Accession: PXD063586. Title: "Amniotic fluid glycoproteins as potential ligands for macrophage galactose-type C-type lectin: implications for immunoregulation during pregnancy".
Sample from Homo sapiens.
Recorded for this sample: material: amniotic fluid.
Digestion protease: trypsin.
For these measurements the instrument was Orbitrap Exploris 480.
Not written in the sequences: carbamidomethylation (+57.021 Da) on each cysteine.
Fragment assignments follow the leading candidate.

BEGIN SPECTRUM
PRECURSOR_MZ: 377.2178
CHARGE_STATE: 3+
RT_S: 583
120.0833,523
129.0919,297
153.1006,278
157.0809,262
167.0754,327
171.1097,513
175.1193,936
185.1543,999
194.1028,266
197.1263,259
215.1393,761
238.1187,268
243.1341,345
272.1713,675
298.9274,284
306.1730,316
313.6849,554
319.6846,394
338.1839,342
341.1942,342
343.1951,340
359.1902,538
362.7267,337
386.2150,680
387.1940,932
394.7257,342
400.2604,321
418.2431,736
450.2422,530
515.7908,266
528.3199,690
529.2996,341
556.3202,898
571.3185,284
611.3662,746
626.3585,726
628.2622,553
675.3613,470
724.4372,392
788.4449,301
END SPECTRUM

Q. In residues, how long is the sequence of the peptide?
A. 9 amino acid residues.

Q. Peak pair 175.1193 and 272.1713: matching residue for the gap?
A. Peak-to-peak difference 97.0520; matches proline (P), residue mass 97.0528.

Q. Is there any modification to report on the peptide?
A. Yes. What should be reported: oxidation on M5.

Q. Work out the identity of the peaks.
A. y1 (175.1193), y2 (272.1713), y4 (528.3199), y5 (675.3613), y5^2 (338.1839), y6 (788.4449), y6^2 (394.7257), y8^2 (515.7908), y5-CH4SO (611.3662), y6-CH4SO^2 (362.7267), y6-NH3^2 (386.2150), y7-H2O^2 (450.2422)

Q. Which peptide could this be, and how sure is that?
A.
* VIEIM[Oxidation]QKPR	99%

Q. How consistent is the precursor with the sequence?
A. The expected m/z is 377.2181, making the error -0.8 ppm.

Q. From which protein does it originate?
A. Matrilysin (MMP7, P09237), residues 78 to 86.